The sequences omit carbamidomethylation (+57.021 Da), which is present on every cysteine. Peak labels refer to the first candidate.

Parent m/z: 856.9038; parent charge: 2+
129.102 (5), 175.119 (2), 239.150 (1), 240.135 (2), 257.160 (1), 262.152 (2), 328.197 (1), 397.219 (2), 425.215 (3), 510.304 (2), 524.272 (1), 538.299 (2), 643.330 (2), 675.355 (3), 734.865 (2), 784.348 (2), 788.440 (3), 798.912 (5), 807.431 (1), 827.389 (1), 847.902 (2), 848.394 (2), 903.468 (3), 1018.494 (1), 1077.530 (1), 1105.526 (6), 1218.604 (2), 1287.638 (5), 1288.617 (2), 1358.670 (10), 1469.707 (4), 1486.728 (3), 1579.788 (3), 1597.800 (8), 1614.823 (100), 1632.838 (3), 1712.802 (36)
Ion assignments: y1 +R = 175.119 | y2 +S = 262.152 | y3 +Y = 425.215 | y4 +L = 538.299 | y5 +H = 675.355 | y6 +I = 788.440 | y7 +D = 903.468 | y8 +D = 1018.494 | y9 +S = 1105.526 | y10 +L = 1218.604 | b2 +KQ = 257.160 | b3 +A = 328.197 | y11-H3PO4 = 1287.638 | y12-H3PO4 = 1358.670 | y13-H3PO4 = 1486.728 | y13-NH3(2+) = 784.348 | b2-H2O = 239.150 | b2-NH3 = 240.135 | b4-H3PO4 = 397.219 | b5-H3PO4 = 510.304 | b8-H3PO4 = 827.389 | b10-H3PO4 = 1077.530 | precursor-H2O(2+) = 847.902 | precursor-NH3(2+) = 848.394 | precursor = 1712.802
ID: KQAS(ph)LSDDIHLYSR
How sure: 99%
PTMs: phosphorylation on S4
Chemical formula: C70H114N21O27P
Calculated monoisotopic mass: 1711.7931 Da
Matched intensity: 42%
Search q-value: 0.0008
Neutral mass: 1711.793 Da
Stretches of unproven order: K1-Q2

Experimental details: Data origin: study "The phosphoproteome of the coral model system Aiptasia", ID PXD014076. Taxonomy: Exaiptasia diaphana. Recorded for this sample: material: whole anemones; extract: TiO2 phosphopeptide enrichment after high pH fractionation. enzyme=trypsin. Peaks come from MaxQuant's processed lists, in which most multiply charged fragments are given as 1+.